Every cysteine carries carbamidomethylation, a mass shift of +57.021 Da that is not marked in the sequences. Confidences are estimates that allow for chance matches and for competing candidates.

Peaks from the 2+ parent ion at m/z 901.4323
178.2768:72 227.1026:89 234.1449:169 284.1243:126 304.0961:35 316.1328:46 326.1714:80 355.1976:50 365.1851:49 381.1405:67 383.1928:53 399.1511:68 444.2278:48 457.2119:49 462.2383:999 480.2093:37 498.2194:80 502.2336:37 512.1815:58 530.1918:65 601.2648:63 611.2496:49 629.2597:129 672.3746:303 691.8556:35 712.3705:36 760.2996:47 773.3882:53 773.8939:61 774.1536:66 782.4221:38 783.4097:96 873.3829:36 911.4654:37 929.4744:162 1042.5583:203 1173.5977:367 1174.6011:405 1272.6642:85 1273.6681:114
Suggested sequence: MDGPEVMIEQPIPMSK - 99%
Calculated monoisotopic mass: 1800.8460 Da
Error: +2.2 ppm
Explained intensity: 88%
Backbone bonds with an ion: 9 of 15
Taxon: Homo sapiens
Observed mass: 1800.850 Da
Ion assignments: y2 (234.1449), y3 (365.1851), y4 (462.2383), y6 (672.3746), y8 (929.4744), y9 (1042.5583), y10 (1173.5977), y11 (1272.6642), b3 (304.0961), b5 (530.1918), b6 (629.2597), b7 (760.2996), b8 (873.3829), y4-H2O (444.2278), y7-H2O (782.4221), y7-NH3 (783.4097), y8-H2O (911.4654), b5-H2O (512.1815), b6-H2O (611.2496), a6 (601.2648), internal PE (227.1026), internal GPE (284.1243), internal PMS (316.1328), internal PEV (326.1714), internal GPEV (383.1928), internal DGPE (399.1511), internal PEVM (457.2119), internal MIEQ (502.2336), y10 13C (1174.6011), y11 13C (1273.6681)

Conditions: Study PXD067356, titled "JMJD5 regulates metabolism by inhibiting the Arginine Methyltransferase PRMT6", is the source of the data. The study covers Homo sapiens and Mus musculus. Conditions of this sample: genotype: JMJD5 wild type. Proteolysis was carried out with trypsin. Note that the data were acquired on Orbitrap Fusion Lumos with HCD fragmentation.